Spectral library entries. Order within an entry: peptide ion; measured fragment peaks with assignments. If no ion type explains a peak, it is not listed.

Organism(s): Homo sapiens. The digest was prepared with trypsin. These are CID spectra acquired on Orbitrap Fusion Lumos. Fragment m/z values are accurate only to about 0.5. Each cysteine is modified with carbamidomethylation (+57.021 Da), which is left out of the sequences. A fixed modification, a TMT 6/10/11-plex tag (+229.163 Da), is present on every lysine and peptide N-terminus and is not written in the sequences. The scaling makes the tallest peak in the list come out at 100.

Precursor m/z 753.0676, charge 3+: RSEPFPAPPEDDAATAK
376.30 9 y1
423.81 6 b5(2+)
447.36 10 y2
472.31 10 b6(2+)
507.85 19 b7(2+)
548.45 19 y3
556.38 11 b8(2+)
602.44 8 b3
613.41 6 y10-H2O(2+)
619.45 14 y4
622.38 100 y10(2+)
669.44 10 b10(2+)
690.48 28 y5
706.47 5 y12(2+)
727.03 46 b11(2+)
784.51 55 b12(2+)
805.52 21 y6
846.58 15 b5
855.50 23 b14(2+)
897.10 5 b15-H2O(2+)
906.11 8 b15(2+)
920.52 5 y7
941.60 5 b16(2+)
986.62 12 a7
997.56 5 b7-NH3
1014.65 56 b7
1015.58 6 b7 13C
1049.78 6 y8
1146.69 15 y9
1243.72 13 y10
Match probability: 99%

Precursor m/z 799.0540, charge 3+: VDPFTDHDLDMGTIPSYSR
444.26 66 b2
521.34 8 b7(2+)
578.79 56 b8(2+)
609.34 86 y5
610.19 8 y5 13C
635.34 32 b9(2+)
683.85 10 b10-H2O(2+) or y18-H2O(3+)
688.45 6 b4
692.93 100 b10(2+)
722.49 20 y6
746.36 17 y13(2+)
758.43 28 b11(2+)
786.95 23 b12(2+)
823.50 18 y7
828.45 62 b13-H2O(2+)
837.51 16 b13(2+)
880.45 55 y8
885.01 34 b14-H2O(2+)
893.95 17 b14(2+)
904.51 23 b6
967.63 18 y17-H2O(2+)
976.48 60 y17(2+)
1011.53 38 y9
1012.54 4 y9 13C
1126.58 36 y10
1239.70 18 y11
1354.66 13 y12
Match probability: 99%